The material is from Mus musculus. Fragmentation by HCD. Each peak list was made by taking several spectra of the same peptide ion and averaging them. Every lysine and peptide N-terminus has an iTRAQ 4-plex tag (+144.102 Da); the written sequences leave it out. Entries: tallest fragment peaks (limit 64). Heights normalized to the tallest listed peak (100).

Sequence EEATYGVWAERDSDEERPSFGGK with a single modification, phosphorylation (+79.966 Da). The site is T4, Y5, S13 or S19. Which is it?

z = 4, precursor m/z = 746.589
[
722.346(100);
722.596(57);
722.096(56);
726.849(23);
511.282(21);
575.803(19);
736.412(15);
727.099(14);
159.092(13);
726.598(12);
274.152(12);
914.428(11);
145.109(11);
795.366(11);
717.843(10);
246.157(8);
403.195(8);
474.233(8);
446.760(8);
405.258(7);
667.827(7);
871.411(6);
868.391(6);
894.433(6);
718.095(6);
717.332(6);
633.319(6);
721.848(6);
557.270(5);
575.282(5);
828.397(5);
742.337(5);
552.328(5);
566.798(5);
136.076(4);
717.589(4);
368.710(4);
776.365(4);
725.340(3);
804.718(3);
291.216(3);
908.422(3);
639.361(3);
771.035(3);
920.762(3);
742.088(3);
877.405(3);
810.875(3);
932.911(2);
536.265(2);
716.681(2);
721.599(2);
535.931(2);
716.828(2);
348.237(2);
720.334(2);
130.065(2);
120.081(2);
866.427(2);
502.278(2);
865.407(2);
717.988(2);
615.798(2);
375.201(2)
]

The modification lies on S13, hence EEATYGVWAERDS(ph)DEERPSFGGK. Placement on S13 fits y8²⁺ at 511.282, y9²⁺ at 575.803 and y6 at 736.412; placement on S19 does not. Looking at b12²⁺ at 776.365, b6 at 795.366 and b7 at 894.433, the match is with S13, not with Y5. The modification must be on S13, not on T4, to fit b4 at 575.282, b6 at 795.366 and b7 at 894.433.

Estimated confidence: 99%
Fragment assignments: 120.081 (imm(F)), 136.076 (imm(Y)), 145.109 (whole tag), 159.092 (imm(W)), 246.157 (a1), 274.152 (b1), 291.216 (y1), 348.237 (y2), 368.710 (y6²⁺), 375.201 (a2), 403.195 (b2), 405.258 (y3), 446.760 (y7²⁺), 474.233 (b3), 502.278 (y8-H2O²⁺), 511.282 (y8²⁺), 552.328 (y4), 557.270 (b4-H2O), 566.798 (y9-H2O²⁺), 575.282 (b4), 575.803 (y9²⁺), 633.319 (y10²⁺), 639.361 (y5), 667.827 (y11-H3PO4²⁺), 720.334 (b5-H2O), 722.096 (prec-H3PO4⁴⁺), 722.346 (prec-H3PO4⁴⁺ isotope), 722.596 (prec-H3PO4⁴⁺ 2nd isotope), 725.340 (y12-H3PO4²⁺), 736.412 (y6), 742.088 (prec-H2O⁴⁺), 742.337 (prec-NH3⁴⁺), 776.365 (b12²⁺), 795.366 (b6), 810.875 (b13-H3PO4²⁺), 866.427 (a7), 868.391 (b14-H3PO4²⁺), 894.433 (b7), 932.911 (b15-H3PO4²⁺)